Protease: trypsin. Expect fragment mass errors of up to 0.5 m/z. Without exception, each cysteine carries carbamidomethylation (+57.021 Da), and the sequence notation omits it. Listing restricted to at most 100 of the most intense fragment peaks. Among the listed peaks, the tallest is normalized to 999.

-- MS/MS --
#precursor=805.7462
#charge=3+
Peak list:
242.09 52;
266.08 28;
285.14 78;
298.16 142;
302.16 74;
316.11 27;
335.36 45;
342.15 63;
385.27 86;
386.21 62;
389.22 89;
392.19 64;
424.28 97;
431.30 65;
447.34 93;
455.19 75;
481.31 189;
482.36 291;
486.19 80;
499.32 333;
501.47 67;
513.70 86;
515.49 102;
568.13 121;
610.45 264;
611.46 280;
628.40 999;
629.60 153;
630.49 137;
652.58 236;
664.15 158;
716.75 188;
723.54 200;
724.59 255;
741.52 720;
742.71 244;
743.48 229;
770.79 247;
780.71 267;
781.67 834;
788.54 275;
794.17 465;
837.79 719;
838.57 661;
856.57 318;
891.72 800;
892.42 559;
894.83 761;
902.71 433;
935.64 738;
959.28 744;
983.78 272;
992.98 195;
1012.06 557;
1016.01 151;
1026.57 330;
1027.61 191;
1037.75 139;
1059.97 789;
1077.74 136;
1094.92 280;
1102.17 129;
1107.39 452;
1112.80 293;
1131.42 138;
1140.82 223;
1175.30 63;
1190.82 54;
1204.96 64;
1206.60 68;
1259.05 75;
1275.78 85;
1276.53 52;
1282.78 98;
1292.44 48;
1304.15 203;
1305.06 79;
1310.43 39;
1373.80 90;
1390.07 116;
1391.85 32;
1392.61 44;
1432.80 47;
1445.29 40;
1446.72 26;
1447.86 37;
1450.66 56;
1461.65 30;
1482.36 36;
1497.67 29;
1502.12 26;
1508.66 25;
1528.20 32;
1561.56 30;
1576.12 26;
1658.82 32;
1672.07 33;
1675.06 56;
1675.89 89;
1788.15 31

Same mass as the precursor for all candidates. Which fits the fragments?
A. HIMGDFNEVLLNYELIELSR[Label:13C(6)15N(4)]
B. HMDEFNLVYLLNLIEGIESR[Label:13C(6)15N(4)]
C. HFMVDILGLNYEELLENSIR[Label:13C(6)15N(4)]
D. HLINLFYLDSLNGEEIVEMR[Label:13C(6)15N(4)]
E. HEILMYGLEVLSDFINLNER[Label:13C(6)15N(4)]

C (HFMVDILGLNYEELLENSIR[Label:13C(6)15N(4)]). Matched b and y ions: 6 for A, 0 for B, 32 for C, 2 for D and 1 for E.

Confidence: almost certain
Matched peaks: y5 628.40 | b13++ 781.67 | b18++ 1059.97 | b15++ 894.83 | b16++ 959.28 | y6 741.52 | b19-H2O++ 1107.39 | y4 499.32 | b9 1026.57 | b7 856.57 | y9 1112.80 | y4-NH3 482.36 | y5-NH3 611.46 | y8 983.78 | y13++ 780.71 | y5-H2O 610.45 | y6-NH3 724.59 | y6 isotope 742.71 | b11++ 652.58 | b10 1140.82 | y6-H2O 723.54 | b9 isotope 1027.61 | y4-H2O 481.31 | b12++ 716.75 | y5 isotope 629.60 | b17++ 1016.01 | y2 298.16 | b4 515.49 | y3 385.27 | y10 1275.78 | b2 285.14 | b14 1675.06 | b12 1432.80 | b15 1788.15